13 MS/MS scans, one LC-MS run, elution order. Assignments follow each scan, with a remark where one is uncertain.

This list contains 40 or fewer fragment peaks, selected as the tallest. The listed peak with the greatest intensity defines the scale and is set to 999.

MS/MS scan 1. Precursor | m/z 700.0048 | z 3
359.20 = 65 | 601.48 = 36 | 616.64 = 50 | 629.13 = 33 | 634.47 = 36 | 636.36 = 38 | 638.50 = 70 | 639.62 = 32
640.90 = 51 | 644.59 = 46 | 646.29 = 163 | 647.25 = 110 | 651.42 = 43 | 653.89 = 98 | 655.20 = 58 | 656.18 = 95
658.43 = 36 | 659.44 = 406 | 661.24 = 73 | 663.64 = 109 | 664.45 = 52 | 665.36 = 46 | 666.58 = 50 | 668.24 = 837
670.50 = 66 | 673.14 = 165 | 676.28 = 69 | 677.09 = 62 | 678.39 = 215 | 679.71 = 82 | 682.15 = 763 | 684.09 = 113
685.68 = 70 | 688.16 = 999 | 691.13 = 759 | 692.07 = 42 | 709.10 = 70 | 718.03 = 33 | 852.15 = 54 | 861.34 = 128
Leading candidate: none found

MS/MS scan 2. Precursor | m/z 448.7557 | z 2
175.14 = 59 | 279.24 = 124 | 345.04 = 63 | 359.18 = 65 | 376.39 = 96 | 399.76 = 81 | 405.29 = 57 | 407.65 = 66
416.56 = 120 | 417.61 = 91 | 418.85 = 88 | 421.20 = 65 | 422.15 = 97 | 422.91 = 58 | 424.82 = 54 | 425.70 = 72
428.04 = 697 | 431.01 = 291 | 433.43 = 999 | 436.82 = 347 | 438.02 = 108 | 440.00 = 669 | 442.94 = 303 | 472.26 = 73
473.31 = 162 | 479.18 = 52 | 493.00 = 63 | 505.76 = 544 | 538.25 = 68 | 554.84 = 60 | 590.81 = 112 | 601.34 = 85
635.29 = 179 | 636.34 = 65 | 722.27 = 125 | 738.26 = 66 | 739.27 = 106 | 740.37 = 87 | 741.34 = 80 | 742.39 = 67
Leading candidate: unknown

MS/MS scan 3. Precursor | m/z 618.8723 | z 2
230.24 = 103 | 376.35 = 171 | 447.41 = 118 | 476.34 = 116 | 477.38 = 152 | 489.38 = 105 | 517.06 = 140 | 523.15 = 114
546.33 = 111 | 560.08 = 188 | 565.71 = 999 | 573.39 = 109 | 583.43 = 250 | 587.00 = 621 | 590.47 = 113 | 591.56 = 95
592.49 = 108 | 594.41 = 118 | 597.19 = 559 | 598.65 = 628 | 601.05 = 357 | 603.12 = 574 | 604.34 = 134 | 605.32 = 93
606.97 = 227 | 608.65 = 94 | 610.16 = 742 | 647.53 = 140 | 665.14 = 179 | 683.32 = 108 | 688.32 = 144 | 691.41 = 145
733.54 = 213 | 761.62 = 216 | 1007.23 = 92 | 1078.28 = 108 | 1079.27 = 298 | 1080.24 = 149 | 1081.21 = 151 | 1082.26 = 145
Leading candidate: [TMT6plex]-GC[Carbamidomethyl]VTITK[TMT6plex] - 0.80
What each peak is:
230.24 = 103 = unassigned | 376.35 = 171 = y1 | 447.41 = 118 = b2 | 476.34 = 116 = unassigned | 477.38 = 152 = y2 | 489.38 = 105 = unassigned | 517.06 = 140 = unassigned | 523.15 = 114 = unassigned
546.33 = 111 = b3 | 560.08 = 188 = unassigned | 565.71 = 999 = unassigned | 573.39 = 109 = y3-NH3 | 583.43 = 250 = unassigned | 587.00 = 621 = unassigned | 590.47 = 113 = y3 | 591.56 = 95 = unassigned
592.49 = 108 = unassigned | 594.41 = 118 = unassigned | 597.19 = 559 = unassigned | 598.65 = 628 = unassigned | 601.05 = 357 = unassigned | 603.12 = 574 = unassigned | 604.34 = 134 = unassigned | 605.32 = 93 = unassigned
606.97 = 227 = unassigned | 608.65 = 94 = unassigned | 610.16 = 742 = precursor-H2O²⁺ | 647.53 = 140 = b4 | 665.14 = 179 = unassigned | 683.32 = 108 = unassigned | 688.32 = 144 = unassigned | 691.41 = 145 = y4
733.54 = 213 = unassigned | 761.62 = 216 = unassigned | 1007.23 = 92 = unassigned | 1078.28 = 108 = unassigned | 1079.27 = 298 = unassigned | 1080.24 = 149 = unassigned | 1081.21 = 151 = unassigned | 1082.26 = 145 = unassigned

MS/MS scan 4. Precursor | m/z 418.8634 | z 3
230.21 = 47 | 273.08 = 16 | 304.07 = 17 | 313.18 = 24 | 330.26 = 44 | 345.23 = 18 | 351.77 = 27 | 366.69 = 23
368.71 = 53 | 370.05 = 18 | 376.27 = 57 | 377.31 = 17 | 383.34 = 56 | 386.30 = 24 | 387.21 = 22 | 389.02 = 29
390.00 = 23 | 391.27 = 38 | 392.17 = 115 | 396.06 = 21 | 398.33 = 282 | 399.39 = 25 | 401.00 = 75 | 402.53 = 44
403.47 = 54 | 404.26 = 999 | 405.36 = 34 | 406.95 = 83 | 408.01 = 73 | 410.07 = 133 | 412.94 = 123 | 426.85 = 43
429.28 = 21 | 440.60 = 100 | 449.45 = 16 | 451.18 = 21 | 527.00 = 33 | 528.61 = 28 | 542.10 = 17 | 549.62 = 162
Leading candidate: unidentified

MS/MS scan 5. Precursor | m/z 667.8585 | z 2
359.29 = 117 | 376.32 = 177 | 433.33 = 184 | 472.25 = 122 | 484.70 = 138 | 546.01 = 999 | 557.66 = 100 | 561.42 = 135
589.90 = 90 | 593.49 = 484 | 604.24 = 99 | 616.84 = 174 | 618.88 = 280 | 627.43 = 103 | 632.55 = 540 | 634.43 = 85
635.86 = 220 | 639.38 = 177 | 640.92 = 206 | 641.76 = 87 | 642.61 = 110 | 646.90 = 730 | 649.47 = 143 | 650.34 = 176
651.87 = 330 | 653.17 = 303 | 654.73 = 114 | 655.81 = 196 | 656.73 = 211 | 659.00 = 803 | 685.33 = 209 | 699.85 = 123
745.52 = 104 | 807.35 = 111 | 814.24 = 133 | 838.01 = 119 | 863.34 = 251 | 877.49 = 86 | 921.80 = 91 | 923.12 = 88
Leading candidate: no reliable match

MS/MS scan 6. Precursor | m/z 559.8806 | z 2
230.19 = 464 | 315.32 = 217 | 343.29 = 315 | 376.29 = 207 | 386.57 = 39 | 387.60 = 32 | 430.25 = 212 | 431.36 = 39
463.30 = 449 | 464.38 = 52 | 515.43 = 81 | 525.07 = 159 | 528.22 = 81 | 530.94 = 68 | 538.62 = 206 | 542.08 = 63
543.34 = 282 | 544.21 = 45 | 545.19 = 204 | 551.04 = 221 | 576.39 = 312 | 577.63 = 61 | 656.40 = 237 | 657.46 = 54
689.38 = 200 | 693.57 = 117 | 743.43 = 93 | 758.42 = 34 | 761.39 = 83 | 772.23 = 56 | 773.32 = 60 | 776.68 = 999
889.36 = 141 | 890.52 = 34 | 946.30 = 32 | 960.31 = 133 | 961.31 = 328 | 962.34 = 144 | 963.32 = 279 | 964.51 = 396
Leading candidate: none found

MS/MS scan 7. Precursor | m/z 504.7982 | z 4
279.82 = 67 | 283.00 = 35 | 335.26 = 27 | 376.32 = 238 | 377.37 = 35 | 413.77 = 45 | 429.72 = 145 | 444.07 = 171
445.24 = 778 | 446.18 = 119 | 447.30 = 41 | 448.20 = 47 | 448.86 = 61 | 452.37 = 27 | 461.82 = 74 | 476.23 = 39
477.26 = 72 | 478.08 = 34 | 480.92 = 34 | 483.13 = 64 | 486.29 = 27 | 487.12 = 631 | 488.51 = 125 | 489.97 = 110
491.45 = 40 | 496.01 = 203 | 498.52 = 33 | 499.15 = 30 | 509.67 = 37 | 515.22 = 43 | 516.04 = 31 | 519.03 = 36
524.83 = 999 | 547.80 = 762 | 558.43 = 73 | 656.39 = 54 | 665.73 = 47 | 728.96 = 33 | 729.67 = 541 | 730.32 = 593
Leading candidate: not identified

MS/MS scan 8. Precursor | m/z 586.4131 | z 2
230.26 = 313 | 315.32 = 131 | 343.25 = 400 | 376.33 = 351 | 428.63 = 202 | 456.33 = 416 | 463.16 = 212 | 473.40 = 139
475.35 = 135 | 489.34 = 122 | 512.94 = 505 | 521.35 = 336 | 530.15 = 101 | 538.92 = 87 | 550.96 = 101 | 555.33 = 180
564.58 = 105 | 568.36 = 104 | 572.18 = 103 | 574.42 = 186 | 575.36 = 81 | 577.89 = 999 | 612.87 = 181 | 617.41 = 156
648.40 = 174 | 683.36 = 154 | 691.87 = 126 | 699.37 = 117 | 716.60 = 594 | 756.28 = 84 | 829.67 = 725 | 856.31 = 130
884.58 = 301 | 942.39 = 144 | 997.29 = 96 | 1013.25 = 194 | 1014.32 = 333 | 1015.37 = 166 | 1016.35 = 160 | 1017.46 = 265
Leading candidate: [TMT6plex]-IIGAVLK[TMT6plex] - 0.60
What each peak is:
230.26 = 313 = unassigned | 315.32 = 131 = a1 | 343.25 = 400 = b1 | 376.33 = 351 = y1 | 428.63 = 202 = unassigned | 456.33 = 416 = b2 | 463.16 = 212 = unassigned | 473.40 = 139 = unassigned
475.35 = 135 = unassigned | 489.34 = 122 = y2 | 512.94 = 505 = unassigned | 521.35 = 336 = unassigned | 530.15 = 101 = unassigned | 538.92 = 87 = unassigned | 550.96 = 101 = unassigned | 555.33 = 180 = unassigned
564.58 = 105 = unassigned | 568.36 = 104 = unassigned | 572.18 = 103 = unassigned | 574.42 = 186 = unassigned | 575.36 = 81 = unassigned | 577.89 = 999 = precursor-H2O²⁺ | 612.87 = 181 = unassigned | 617.41 = 156 = unassigned
648.40 = 174 = unassigned | 683.36 = 154 = b5 | 691.87 = 126 = unassigned | 699.37 = 117 = y5-NH3 | 716.60 = 594 = y5 | 756.28 = 84 = unassigned | 829.67 = 725 = y6 | 856.31 = 130 = unassigned
884.58 = 301 = unassigned | 942.39 = 144 = unassigned | 997.29 = 96 = unassigned | 1013.25 = 194 = unassigned | 1014.32 = 333 = unassigned | 1015.37 = 166 = unassigned | 1016.35 = 160 = unassigned | 1017.46 = 265 = unassigned

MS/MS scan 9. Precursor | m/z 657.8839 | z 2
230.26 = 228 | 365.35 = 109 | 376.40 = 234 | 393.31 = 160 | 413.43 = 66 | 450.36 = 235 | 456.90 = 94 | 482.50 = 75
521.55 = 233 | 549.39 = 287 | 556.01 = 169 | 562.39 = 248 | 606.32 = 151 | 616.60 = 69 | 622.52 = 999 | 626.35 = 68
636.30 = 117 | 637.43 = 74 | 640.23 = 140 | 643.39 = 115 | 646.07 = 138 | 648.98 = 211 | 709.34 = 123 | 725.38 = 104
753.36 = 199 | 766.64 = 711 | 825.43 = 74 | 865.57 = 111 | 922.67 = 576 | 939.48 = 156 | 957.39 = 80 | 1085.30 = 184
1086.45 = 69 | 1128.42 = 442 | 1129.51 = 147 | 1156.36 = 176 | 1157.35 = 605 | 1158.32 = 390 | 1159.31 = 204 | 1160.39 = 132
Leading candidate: no reliable match

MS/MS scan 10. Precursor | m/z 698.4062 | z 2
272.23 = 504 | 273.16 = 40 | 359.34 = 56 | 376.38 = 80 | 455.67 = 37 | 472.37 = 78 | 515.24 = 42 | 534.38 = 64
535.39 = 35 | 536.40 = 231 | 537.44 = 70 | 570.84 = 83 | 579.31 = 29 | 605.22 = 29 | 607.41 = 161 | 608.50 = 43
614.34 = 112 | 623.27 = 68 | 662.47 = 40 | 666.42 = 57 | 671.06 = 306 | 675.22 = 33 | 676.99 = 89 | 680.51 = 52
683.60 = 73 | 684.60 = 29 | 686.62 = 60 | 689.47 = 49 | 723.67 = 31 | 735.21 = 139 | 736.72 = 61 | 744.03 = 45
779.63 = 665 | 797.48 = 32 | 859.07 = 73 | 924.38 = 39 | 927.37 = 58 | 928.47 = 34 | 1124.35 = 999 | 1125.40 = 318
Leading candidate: not identified

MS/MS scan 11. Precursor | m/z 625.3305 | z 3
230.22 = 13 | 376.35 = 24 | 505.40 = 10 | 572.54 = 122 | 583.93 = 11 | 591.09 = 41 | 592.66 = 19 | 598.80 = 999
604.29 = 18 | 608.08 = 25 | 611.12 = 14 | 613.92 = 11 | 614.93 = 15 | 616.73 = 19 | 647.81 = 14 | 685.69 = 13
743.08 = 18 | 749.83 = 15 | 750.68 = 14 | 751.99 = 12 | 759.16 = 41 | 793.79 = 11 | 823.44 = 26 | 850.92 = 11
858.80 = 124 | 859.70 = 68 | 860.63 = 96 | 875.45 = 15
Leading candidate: no reliable match

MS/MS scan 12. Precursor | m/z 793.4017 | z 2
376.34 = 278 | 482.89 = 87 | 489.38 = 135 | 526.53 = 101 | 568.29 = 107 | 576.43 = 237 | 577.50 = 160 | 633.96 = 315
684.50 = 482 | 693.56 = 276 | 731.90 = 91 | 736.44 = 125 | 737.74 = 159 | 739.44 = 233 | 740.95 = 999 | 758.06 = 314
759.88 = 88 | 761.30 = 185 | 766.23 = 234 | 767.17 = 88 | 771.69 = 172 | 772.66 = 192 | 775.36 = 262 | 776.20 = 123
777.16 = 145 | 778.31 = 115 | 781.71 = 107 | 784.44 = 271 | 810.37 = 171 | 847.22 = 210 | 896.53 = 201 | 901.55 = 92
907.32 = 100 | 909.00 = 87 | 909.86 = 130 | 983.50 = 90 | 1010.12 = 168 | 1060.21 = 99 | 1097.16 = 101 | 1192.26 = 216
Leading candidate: unidentified

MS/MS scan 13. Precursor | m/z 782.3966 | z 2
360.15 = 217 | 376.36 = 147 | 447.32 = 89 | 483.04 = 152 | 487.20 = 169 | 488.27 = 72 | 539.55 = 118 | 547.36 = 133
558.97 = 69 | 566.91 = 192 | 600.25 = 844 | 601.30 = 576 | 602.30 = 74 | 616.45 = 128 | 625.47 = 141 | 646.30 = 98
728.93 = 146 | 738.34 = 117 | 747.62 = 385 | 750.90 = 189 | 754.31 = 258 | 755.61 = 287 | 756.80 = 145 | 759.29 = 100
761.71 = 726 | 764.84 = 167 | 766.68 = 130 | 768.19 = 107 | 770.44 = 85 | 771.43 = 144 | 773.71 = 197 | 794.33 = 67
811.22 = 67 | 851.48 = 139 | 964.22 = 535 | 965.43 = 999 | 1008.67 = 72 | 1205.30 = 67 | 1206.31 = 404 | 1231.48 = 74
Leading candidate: none found

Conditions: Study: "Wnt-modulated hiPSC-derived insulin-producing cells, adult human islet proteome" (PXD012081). Organism(s): Homo sapiens. The study tests whether modulating Wnt signalling (WNT3A, WNT4, WNT5A, WNT5B, WNT5A plus WNT5B, or the tankyrase inhibitor G007-LK) helps hiPSC-derived stage 7 insulin-producing cells mature toward adult human islets. Cells from three hiPSC lines at stages S6, S7 day 7, S7 day 14 and Wnt-modulated S7 cells, together with pooled adult human islets, were compared by TMT 11-plex global proteomics. Each LC-MS run is one basic-pH fraction of a multiplexed pool, so each run holds all conditions. Experimental condition: run type: fraction series; material: hiPSC-derived pancreatic endocrine cells and adult pancreatic islets (mixed in TMT pool); extract: basic pH reversed-phase peptide fraction. Digestion enzyme: trypsin. Instrument and fragmentation method: Orbitrap Fusion, CID. Low-resolution MS/MS; allow 0.5 m/z on fragment masses.